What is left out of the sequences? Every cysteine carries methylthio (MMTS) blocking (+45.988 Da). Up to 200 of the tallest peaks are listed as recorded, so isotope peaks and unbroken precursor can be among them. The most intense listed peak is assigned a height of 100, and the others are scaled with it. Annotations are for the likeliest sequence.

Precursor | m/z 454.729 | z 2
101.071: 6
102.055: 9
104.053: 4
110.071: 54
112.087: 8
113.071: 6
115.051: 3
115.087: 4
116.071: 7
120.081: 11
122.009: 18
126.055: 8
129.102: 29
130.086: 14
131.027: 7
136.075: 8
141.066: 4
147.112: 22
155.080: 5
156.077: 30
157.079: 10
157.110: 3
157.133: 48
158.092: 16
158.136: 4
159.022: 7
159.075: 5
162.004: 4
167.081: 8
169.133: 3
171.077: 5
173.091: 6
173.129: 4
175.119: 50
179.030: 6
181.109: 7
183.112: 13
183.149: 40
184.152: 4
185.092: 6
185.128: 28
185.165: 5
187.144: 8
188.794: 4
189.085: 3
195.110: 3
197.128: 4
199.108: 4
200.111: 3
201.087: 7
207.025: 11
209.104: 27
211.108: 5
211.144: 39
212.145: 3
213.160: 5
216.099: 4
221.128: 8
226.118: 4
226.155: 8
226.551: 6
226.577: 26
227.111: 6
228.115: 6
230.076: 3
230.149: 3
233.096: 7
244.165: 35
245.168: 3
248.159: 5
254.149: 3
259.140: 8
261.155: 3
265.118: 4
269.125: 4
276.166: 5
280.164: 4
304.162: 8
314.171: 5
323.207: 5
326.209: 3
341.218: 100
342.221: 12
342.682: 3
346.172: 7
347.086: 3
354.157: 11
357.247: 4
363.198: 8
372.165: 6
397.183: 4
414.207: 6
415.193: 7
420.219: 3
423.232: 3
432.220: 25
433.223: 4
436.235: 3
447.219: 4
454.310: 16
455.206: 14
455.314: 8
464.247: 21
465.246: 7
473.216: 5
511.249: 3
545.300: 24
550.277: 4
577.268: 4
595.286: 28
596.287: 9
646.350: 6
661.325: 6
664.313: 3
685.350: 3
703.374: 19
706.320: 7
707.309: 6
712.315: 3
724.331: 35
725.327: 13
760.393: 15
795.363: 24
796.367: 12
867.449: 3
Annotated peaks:
175.119 → y1
276.166 → y2
363.198 → y3
464.247 → y4
595.286 → y5
724.331 → y6
795.363 → y7
185.128 → b2
314.171 → b3
157.110 → y1-H2O
158.092 → y1-NH3
259.140 → y2-NH3
346.172 → y3-NH3
447.219 → y4-NH3
706.320 → y6-H2O
707.309 → y6-NH3
354.157 → y6-NH3++
157.133 → a2
102.055 → Imm-E
104.053 → Imm-M
112.087 → Imm-R-NH3
158.136 → a2 13C
465.246 → y4 13C
596.287 → y5 13C
796.367 → y7 13C
Candidate sequences:
  LAEMTSTR (99%)
Molecular formula: C36H65N11O14S
Bond coverage: 7 of 7
Source protein: Retinoblastoma-associated protein (RB1, P06400)
Organism: Homo sapiens
Observed mass: 907.443 Da
Order taken from the database: none

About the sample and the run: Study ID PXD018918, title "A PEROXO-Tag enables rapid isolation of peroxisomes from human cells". Species: Homo sapiens. The study introduces a peroxisome-targeted 3XHA epitope tag (PEROXO-Tag) and an anti-HA immunoprecipitation workflow for rapid isolation of peroxisomes from HEK293T cells, characterised by proteomics. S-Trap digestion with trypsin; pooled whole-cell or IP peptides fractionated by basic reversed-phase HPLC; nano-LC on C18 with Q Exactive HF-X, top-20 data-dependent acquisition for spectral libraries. Sample conditions: strain: HEK293T; material: whole-cell lysate; extract: none (whole-cell digest); pool: Control-PEROXO and HA-PEROXO cells combined, high pH fractionated. For digestion, trypsin was used. Spectra from Q Exactive HF-X.